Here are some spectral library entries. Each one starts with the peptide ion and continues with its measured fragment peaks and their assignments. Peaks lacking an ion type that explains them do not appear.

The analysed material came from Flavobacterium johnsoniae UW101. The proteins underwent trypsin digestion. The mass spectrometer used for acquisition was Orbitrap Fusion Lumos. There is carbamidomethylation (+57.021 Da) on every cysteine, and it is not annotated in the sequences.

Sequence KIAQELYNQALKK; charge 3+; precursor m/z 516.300
136.07 ... 100 <imm(Y)>
701.43 ... 61 <y6>
683.41 ... 52 <b6>
864.49 ... 51 <y7>
570.32 ... 49 <b5>
459.33 ... 29 <y4>
847.47 ... 28 <y7-NH3>
329.14 ... 24 <int. AQE>
666.38 ... 23 <b6-NH3>
275.21 ... 23 <y2>
553.30 ... 22 <b5-NH3>
147.11 ... 21 <y1>
653.36 ... 21 <y11^2>
200.10 ... 21 <int. AQ>
1106.62 ... 19 <y9>
442.23 ... 16 <int. IAQE>
587.39 ... 16 <y5>
977.57 ... 15 <y8>
314.14 ... 15 <int. NQA>
388.29 ... 14 <y3>
846.47 ... 14 <b7>
441.28 ... 14 <b4>
242.19 ... 14 <b2>
424.25 ... 13 <b4-NH3>
130.09 ... 12 <y1-NH3>
709.90 ... 12 <y12^2>
655.41 ... 11 <a6>
609.33 ... 11 <y10-NH3^2>
243.11 ... 11 <int. NQ>
570.36 ... 10 <y5-NH3>
432.75 ... 10 <y7^2>
258.11 ... 9 <int. QE>
278.11 ... 8 <int. YN>
542.33 ... 8 <a5>
665.40 ... 7 <b6-H2O>
313.19 ... 7 <int. IAQ>
427.23 ... 6 <int. NQAL>
510.63 ... 6 <precursor-NH3^3>
477.21 ... 6 <int. YNQA>
489.29 ... 6 <y8^2>
313.22 ... 5 <b3>
608.84 ... 5 <y10-H2O^2>
552.31 ... 5 <b5-H2O>
371.19 ... 5 <int. QEL>
ID confidence: 99%

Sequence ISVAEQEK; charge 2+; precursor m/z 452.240
790.39 ... 100 <y7>
604.29 ... 69 <y5>
703.36 ... 54 <y6>
173.13 ... 34 <a2>
201.12 ... 27 <b2>
387.19 ... 21 <y3-NH3>
533.25 ... 19 <y4>
404.21 ... 17 <y3>
386.20 ... 14 <y3-H2O>
515.24 ... 13 <y4-H2O>
258.11 ... 13 <int. EQ>
258.14 ... 12 <y2-H2O>
329.14 ... 10 <int. AEQ>
276.15 ... 10 <y2>
159.11 ... 9 <int. SV-CO>
772.38 ... 7 <y7-H2O>
201.09 ... 7 <int. AE>
282.18 ... 6 <b3-H2O>
240.10 ... 6 <int. EQ-H2O>
183.11 ... 6 <b2-H2O>
458.19 ... 5 <int. AEQE>
171.11 ... 5 <int. VA>
187.11 ... 5 <int. SV>
147.11 ... 5 <y1>
129.10 ... 4 <y1-H2O>
428.21 ... 3 <int. VAEQ>
101.07 ... 3 <imm(Q)>
587.26 ... 2 <y5-NH3>
300.15 ... 2 <int. VAE>
369.14 ... 2 <int. EQE-H2O>
143.12 ... 2 <int. VA-CO>
387.15 ... 2 <int. EQE>
686.33 ... 2 <y6-NH3>
586.28 ... 2 <y5-H2O>
352.18 ... 2 <y6^2>
685.35 ... 2 <y6-H2O>
130.09 ... 2 <y1-NH3>
230.11 ... 1 <int. EQ-CO>
173.09 ... 1 <int. AE-CO>
ID confidence: 99%